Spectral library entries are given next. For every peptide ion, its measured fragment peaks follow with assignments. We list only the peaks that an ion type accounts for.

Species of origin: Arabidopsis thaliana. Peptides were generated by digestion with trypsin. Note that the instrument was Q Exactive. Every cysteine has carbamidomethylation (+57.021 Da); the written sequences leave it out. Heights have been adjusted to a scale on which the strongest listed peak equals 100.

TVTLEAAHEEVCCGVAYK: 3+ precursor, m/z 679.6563
129.103;14 <y1-H2O>
130.087;5 <y1-NH3>
133.044;2 <Imm-C(cam)>
136.077;9 <Imm-Y>
147.114;9 <y1>
173.130;100 <a2>
187.145;15 <int TL-CO>
201.124;24 <b2>
209.105;4 <int AH>
215.141;6 <int TL>
284.163;5 <b3-H2O>
302.173;4 <b3>
310.179;13 <y2>
344.183;4 <int TLE>
381.217;10 <y3>
537.299;5 <y5>
676.294;12 <y11++>
697.337;4 <y6>
747.330;4 <y13++>
747.831;5 <y13++ 13C>
802.850;5 <y14-H2O++>
811.856;6 <y14++>
857.369;8 <y7>
868.397;6 <y15++>
918.923;14 <y16++>
919.424;18 <y16++ 13C>
956.432;4 <y8>
1085.480;8 <y9>
1214.532;14 <y10>
1351.575;6 <y11>
1422.607;2 <y12>
Certainty: 99%

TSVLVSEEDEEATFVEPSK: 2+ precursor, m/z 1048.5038
129.103;7 <y1-H2O>
147.113;12 <y1>
171.077;7 <b2-H2O>
185.092;4 <int PS>
185.165;14 <int VL-CO>
187.110;5 <int SV>
189.088;17 <b2>
213.161;24 <int VL>
216.135;5 <y2-H2O>
234.145;17 <y2>
270.146;99 <b3-H2O>
282.181;6 <int SVL-H2O>
288.156;94 <b3>
300.191;6 <int SVL>
313.189;4 <y3-H2O>
331.199;88 <y3>
373.245;16 <a4>
374.121;4 <int EED>
383.229;21 <b4-H2O>
401.240;58 <b4>
442.231;47 <y4-H2O>
460.242;41 <y4>
472.316;3 <a5>
482.296;17 <b5-H2O>
500.308;15 <b5>
559.311;16 <y5>
706.386;22 <y6>
807.433;22 <y7>
878.470;22 <y8>
1007.499;12 <y9>
1136.539;14 <y10>
1251.586;28 <y11>
1380.624;32 <y12>
1491.674;4 <y13-H2O>
1509.666;24 <y13>
1596.693;100 <y14>
1695.755;34 <y15>
Certainty: 99%

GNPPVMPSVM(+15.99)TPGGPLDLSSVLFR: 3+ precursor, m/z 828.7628
120.082;71 <Imm-F>
155.082;16 <int PG>
167.083;10 <int PS-H2O>
169.134;15 <int PV-CO>
172.073;14 <b2>
175.120;38 <y1>
183.150;23 <int PL-CO>
185.093;10 <int PS>
197.130;18 <int PV>
201.124;23 <int LS>
211.146;12 <int PL>
212.104;17 <int NP>
229.121;11 <int LD>
294.183;38 <int PPV>
322.188;16 <y2>
326.174;15 <int PLD>
425.225;34 <int PPVM>
435.274;18 <y3>
448.223;13 <b5-NH3>
534.345;11 <y4>
537.272;25 <int PGGPLD>
573.832;11 <y10++>
579.262;34 <b6-NH3>
596.289;31 <b6>
609.308;10 <int PPVMPS>
621.377;31 <y5>
679.381;48 <y13++>
708.403;100 <y6>
721.387;9 <y14-NH3++>
821.494;67 <y7>
936.518;77 <y8>
944.999;12 <y18++>
1049.611;17 <y9>
1127.537;9 <b11>
1146.660;41 <y10>
1203.688;16 <y11>
1260.704;34 <y12>
1357.756;80 <y13>
1458.788;10 <y14>
Certainty: 99%

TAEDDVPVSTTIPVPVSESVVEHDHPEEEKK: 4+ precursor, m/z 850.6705
129.103;3 <y1-H2O>
145.098;17 <a2>
147.114;3 <y1>
169.135;42 <int VP-CO>
173.093;22 <b2>
197.129;25 <int VP>
266.151;3 <int PVS-H2O>
275.209;3 <y2>
284.162;12 <int PVS>
302.136;6 <b3>
393.251;3 <int PVPV>
417.164;4 <b4>
514.183;6 <b5-H2O>
532.189;7 <b5>
613.255;13 <b6-H2O>
631.260;29 <b6>
658.988;15 <y17+++>
759.391;21 <y6>
827.381;13 <b8>
889.924;15 <y15++>
896.453;21 <y7>
939.456;3 <y16++>
978.976;13 <y17-H2O++>
987.981;82 <y17++>
1037.505;6 <y18++>
1077.035;4 <y19-H2O++>
1077.530;8 <y19-NH3++>
1086.042;100 <y19++>
1098.501;11 <b11-H2O>
1142.577;7 <y20++>
1277.590;12 <y10>
1376.647;9 <y11>
1562.736;3 <y13>
1974.941;4 <y17>
Certainty: 99%

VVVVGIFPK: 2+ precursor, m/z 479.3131
120.082;11 <Imm-F>
129.103;12 <y1-H2O>
130.087;5 <y1-NH3>
147.113;9 <y1>
157.098;2 <int VG>
171.150;100 <a2>
199.145;65 <b2>
217.135;1 <int FP-CO>
226.156;10 <y2-H2O>
244.167;60 <y2>
245.129;3 <int FP>
256.167;8 <int VVG>
270.183;7 <int VGI>
298.214;10 <b3>
318.181;4 <int GIF>
369.252;9 <int VVGI>
373.227;2 <y3-H2O>
391.236;31 <y3>
417.252;9 <int VGIF>
504.319;2 <y4>
561.343;30 <y5>
660.411;31 <y6>
759.481;45 <y7>
858.552;6 <y8>
Certainty: 99%

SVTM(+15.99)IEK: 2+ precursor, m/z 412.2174
129.103;54 <y1-H2O>
130.087;50 <y1-NH3>
147.114;100 <y1>
159.114;56 <a2>
187.109;8 <b2>
258.146;10 <y2-H2O>
276.157;7 <y2>
344.165;6 <int TM(+15.99)I-H2O>
362.175;8 <int TM(+15.99)I>
389.242;6 <y3>
573.329;20 <y5-CH4SO>
637.326;19 <y5>
Certainty: 99%